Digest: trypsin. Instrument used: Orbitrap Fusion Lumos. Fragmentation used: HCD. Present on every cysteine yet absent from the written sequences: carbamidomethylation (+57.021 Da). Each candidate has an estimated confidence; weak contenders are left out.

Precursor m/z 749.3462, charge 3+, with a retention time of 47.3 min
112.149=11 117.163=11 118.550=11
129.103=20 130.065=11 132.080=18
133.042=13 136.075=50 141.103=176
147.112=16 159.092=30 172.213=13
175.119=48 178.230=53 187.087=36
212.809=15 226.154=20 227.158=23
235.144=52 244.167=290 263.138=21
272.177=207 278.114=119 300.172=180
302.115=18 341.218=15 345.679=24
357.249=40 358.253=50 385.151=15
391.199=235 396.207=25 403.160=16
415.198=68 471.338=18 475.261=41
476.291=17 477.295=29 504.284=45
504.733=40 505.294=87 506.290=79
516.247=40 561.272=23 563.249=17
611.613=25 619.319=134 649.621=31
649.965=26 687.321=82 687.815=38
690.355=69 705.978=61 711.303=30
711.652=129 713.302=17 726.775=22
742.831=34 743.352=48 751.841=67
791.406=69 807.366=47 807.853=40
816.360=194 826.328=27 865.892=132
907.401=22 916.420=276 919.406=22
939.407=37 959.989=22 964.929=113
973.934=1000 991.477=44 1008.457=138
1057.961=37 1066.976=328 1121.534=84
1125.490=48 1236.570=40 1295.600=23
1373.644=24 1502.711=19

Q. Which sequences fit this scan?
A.
1) IWDTVEEHDIGCTAGSGKDR [99%]

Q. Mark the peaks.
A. 133.04 immonium C(cam), 159.09 immonium W, 175.12 y1, 272.18 a2, 300.17 b2, 302.12 int WD, 345.68 y7++, 385.15 int WDT-H2O, 396.21 y8++, 403.16 int WDT, 415.20 b3, 475.26 y4, 504.73 y10++, 516.25 b4, 561.27 y11++, 563.25 b9++, 619.32 y6, 649.62 y18+++, 687.32 y13++, 690.36 y7, 711.65 y19+++, 742.83 y14-H2O++, 743.35 parent-H2O+++, 751.84 y14++, 791.41 y8, 807.37 y15-H2O++, 807.85 y15-NH3++, 816.36 y15++, 865.89 y16++, 916.42 y17++, 964.93 y18-H2O++, 973.93 y18++, 1008.46 y10, 1057.96 y19-H2O++, 1066.98 y19++, 1121.53 y11, 1125.49 b9, 1236.57 y12, 1295.60 b11, 1373.64 y13